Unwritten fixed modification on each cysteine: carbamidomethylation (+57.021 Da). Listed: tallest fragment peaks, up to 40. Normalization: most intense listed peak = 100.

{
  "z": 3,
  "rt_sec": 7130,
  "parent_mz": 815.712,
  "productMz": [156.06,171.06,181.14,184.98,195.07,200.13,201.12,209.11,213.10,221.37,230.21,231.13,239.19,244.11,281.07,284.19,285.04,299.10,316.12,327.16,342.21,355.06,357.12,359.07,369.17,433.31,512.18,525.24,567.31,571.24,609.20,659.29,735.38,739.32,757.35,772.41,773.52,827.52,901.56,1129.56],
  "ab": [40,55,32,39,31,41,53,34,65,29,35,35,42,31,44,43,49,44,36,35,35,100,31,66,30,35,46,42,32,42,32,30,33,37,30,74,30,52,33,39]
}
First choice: DPEGLFLQDNIVAEFSVDENGH (0.99)
Calculated mass: 2444.1132 Da
Intensity explained: 28%
Precursor neutral mass: 2444.114 Da
Cleavage: one end was not made by the enzyme
Fragment matches:
156.06 y1
195.07 y2-H2O or b2-H2O
213.10 y2 or b2
327.16 y3
342.21 b3
512.18 b5
571.24 y5
659.29 b6
757.35 y7
772.41 b7
1129.56 b10

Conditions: The digestion used trypsin. Fragmentation mode: HCD. Fragment tolerance: 0.5 m/z.